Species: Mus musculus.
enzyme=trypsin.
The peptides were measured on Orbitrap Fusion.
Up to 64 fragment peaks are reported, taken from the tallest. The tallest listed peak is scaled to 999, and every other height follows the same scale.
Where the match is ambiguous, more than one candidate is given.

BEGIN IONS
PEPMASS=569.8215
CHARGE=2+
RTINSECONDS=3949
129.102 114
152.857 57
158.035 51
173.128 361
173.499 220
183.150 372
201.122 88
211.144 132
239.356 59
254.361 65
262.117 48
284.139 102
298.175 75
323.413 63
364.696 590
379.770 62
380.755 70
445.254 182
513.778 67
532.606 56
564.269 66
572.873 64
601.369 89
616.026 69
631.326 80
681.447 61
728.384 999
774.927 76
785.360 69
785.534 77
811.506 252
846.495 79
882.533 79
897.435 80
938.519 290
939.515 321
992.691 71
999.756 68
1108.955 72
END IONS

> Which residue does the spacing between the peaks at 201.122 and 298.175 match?
Difference 97.053, in line with proline (P) (residue mass 97.053).

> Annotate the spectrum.
173.128 -> a2, 183.150 -> int. IP-28, 201.122 -> b2, 211.144 -> int. IP, 284.139 -> int. PW, 298.175 -> b3, 364.696 -> y7(2+), 445.254 -> y5, 631.326 -> y6, 728.384 -> y7, 938.519 -> y9, 939.515 -> y9 M+1

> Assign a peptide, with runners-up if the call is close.
SIPIPWAAAGR
Posterior probability: 0.99
Could also be: n/a

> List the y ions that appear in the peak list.
y5, y6, y7 and y9.

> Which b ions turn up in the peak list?
b2 and b3.